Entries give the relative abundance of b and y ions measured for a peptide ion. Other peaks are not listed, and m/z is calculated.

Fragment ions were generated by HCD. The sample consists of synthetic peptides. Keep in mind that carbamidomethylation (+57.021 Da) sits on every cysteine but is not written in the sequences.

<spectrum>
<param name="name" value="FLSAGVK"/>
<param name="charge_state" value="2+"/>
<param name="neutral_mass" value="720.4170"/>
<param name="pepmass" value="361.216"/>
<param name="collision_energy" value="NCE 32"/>
<masses>147.113 246.181 261.160 287.682 303.203 348.192 374.240 461.272 574.356</masses>
<heights>330 138 65 3 293 5 178 1000 352</heights>
<ion>"y1" "y2" "b2" "y6++" "y3" "b3" "y4" "y5" "y6"</ion>
</spectrum>

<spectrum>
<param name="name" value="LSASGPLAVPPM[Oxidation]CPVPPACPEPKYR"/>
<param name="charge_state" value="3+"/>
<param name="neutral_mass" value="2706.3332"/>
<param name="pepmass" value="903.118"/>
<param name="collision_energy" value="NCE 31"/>
<masses>175.119 201.123 475.232 559.277 563.330 607.803 626.351 697.388 789.425 796.456 907.923 949.456 956.449 1005.984 1020.493 1117.546 1146.571 1214.599 1218.597 1410.720</masses>
<heights>91 82 30 87 140 644 31 48 94 140 46 41 1000 65 50 121 40 638 40 97</heights>
<ion>"y1" "b2" "y7++" "y9++" "y4" "y10++" "b7" "b8" "y6" "b9" "y15++" "y7" "y16++" "y17++" "y8" "y9" "y20++" "y10" "y22++" "y12"</ion>
</spectrum>

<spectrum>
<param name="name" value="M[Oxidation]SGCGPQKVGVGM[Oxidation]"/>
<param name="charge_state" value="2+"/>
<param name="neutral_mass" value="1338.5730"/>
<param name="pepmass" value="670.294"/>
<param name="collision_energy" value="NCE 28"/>
<masses>166.053 223.075 235.075 292.096 322.143 379.165 416.223 444.734 452.127 478.233 509.148 509.726 524.749 553.260 559.260 587.771 606.328 734.260 831.439 862.355 888.461 961.423 1018.444 1048.491 1105.513 1117.513 1174.534 1192.545</masses>
<heights>343 1000 282 98 121 204 34 26 133 167 55 89 25 45 19 56 178 77 264 78 301 221 111 117 141 240 75 34</heights>
<ion>"y1" "y2" "b2" "b3" "y3" "y4" "y8++" "y9++" "b4" "y5" "b5" "b10++" "y10++" "y11++" "b11++" "b12++" "y6" "b7" "y8" "b8" "y9" "b9" "b10" "y10" "y11" "b11" "b12" "y12"</ion>
</spectrum>

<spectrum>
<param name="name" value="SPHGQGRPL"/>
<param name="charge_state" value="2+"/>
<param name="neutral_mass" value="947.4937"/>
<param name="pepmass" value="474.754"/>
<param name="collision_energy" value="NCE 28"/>
<masses>185.092 229.155 322.151 382.712 431.238 442.277 570.336 627.357 764.416</masses>
<heights>14 24 39 1000 36 19 20 208 80</heights>
<ion>"b2" "y2" "b3" "y7++" "y8++" "y4" "y5" "y6" "y7"</ion>
</spectrum>